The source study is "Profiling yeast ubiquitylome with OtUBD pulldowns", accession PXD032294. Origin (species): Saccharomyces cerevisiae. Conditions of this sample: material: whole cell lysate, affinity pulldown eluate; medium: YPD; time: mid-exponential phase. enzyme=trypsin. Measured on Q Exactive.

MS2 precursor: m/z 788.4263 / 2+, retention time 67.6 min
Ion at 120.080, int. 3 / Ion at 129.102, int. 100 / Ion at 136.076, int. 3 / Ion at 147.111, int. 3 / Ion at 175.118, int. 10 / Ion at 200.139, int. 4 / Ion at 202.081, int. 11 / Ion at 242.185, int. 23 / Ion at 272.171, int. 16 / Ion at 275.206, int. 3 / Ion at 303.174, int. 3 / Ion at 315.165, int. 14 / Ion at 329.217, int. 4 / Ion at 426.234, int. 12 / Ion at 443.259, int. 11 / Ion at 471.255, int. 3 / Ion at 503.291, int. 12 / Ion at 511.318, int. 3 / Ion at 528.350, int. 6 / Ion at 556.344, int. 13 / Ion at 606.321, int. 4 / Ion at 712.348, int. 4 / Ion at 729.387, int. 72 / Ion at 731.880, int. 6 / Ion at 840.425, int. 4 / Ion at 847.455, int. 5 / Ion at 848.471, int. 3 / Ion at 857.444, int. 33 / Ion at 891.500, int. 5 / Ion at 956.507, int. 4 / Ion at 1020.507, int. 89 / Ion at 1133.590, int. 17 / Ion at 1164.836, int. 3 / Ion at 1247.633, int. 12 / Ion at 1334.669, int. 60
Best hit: LKSNIYQPESLQR
Match confidence: firm
Modifications: none | Chemical formula: C69H114N20O22 | Calculated monoisotopic mass: 1574.8417 Da | Explained intensity: 72% | Backbone bonds with an ion: 10 of 12 | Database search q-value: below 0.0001 | Protein match: Arrestin-related trafficking adapter 3 (ALY2, P47029) | Protein positions: 630-642 | Neutral mass: 1574.838 Da | Order taken from the database: P8-E9, S10-L11
Fragment assignments:
- 136.076: immonium Y
- 175.118: y1
- 202.081: internal SN
- 242.185: b2
- 303.174: y2
- 315.165: internal SNI
- 329.217: b3
- 426.234: b4-NH3
- 443.259: b4
- 503.291: y4
- 528.350: a5
- 556.344: b5
- 729.387: y6
- 731.880: y12^2
- 840.425: y7-NH3
- 857.444: y7
- 1020.507: y8
- 1133.590: y9
- 1247.633: y10
- 1334.669: y11